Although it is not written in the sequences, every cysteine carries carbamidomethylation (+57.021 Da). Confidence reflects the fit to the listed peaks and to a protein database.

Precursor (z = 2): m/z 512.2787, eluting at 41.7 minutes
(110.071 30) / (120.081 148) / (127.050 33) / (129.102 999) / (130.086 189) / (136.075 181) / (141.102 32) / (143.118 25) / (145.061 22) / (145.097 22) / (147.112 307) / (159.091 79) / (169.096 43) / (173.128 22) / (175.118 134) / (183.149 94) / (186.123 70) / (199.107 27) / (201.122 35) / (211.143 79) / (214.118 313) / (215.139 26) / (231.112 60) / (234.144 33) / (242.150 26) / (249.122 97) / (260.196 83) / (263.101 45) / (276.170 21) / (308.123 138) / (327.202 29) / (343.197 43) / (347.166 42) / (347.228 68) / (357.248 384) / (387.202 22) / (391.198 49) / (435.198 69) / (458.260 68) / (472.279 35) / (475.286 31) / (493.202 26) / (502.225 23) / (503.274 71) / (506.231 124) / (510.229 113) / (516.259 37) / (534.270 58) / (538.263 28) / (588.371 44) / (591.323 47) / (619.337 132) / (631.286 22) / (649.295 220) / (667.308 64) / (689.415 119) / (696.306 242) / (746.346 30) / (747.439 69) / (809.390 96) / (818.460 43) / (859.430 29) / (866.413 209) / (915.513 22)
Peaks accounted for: 147.112 y1 | 260.196 y2 | 357.248 y3 | 472.279 y4 | 619.337 y5 | 747.439 y6 | 667.308 b5 | 129.102 y1-H2O | 130.086 y1-NH3 | 387.202 b3-H2O | 534.270 b4-H2O | 649.295 b5-H2O | 746.346 b6-H2O | 859.430 b7-H2O | 249.122 a2 | 503.274 precursor-H2O 2+ | 391.198 internal KFD | 538.263 internal FKFD | 120.081 F immonium
ID: EFKFDPLK
How sure: 99%
Theoretical neutral mass: 1022.5437 Da; Backbone bonds with an ion: 6 of 7; Source protein: Protein fucoxanthin chlorophyll a/c protein (PTTT1_LOCUS15975, A0A8J9X5E0); Residues: 47-54

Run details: Species sampled: Phaeodactylum tricornutum. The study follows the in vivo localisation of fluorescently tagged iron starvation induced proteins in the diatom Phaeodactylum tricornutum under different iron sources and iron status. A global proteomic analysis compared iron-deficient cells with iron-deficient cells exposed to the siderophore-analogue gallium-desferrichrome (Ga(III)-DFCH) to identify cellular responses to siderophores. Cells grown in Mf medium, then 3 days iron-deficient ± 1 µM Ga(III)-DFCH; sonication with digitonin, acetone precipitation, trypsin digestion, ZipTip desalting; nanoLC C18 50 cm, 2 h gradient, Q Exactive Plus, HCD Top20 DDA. Recorded for this sample: material: cells. Digested with trypsin. Measurements were performed with Q Exactive Plus as the instrument.